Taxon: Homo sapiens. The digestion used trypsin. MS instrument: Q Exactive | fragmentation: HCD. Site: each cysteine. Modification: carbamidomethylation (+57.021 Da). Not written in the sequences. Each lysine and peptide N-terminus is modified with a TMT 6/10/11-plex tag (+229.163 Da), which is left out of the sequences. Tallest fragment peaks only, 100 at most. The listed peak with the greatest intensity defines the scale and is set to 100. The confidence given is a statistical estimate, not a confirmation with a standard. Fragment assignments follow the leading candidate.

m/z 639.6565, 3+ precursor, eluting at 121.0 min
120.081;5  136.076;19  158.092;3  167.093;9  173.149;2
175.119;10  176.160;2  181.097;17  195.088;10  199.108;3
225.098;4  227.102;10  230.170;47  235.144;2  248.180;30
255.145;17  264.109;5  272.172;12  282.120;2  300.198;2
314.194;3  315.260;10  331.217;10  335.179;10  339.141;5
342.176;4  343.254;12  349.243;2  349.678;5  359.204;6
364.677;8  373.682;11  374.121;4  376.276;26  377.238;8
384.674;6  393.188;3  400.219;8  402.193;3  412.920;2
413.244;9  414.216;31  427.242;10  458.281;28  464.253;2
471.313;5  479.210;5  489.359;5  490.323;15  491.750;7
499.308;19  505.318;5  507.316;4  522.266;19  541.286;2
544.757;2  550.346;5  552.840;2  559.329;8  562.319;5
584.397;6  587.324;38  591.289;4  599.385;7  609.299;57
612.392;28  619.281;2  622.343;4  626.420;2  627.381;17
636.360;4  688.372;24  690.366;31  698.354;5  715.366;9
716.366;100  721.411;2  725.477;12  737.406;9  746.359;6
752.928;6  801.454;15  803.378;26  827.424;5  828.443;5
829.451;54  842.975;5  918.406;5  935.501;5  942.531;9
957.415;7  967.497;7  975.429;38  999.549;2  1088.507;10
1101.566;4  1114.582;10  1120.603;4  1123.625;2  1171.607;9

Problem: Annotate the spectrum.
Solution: immonium Y (136.076), y1-NH3 (158.092), GH-CO internal (167.093), y1 (175.119), GH internal (195.088), HS internal (225.098), intact tag (230.170), y2-NH3 (255.145), GHS-H2O internal (264.109), y2 (272.172), GHS internal (282.120), a1 (315.260), y3-NH3 (342.176), b1 (343.254), y3 (359.204), y6-H2O++ (364.677), y6++ (373.682), DEE internal (374.121), y7-H2O++ (393.188), y7++ (402.193), b2 (458.281), y9-H2O++ (479.210), y4 (522.266), y10++ (544.757), a3 (559.329), b3 (587.324), y5-H2O (591.289), y5 (609.299), a4 (688.372), b11++ (698.354), b4 (716.366), y6 (746.359), a5 (801.454), y7 (803.378), b5 (829.451), y8 (918.406), b6 (942.531), y9-H2O (957.415), y9 (975.429), b7 (999.549), y10 (1088.507), b8 (1114.582), b9 (1171.607)

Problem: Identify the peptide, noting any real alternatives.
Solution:
1. IDEELLGDGHSYSPR	99%

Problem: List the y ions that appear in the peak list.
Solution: y1, y2, y3, y4, y5, y6, y7, y8, y9 and y10.

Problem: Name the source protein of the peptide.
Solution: Proteasome subunit beta type-4 (PSMB4, P28070), residues 117 to 131.

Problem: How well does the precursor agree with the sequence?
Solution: m/z (calc) = 639.6566; error = -0.1 ppm.

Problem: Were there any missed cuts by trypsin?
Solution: Zero missed sites.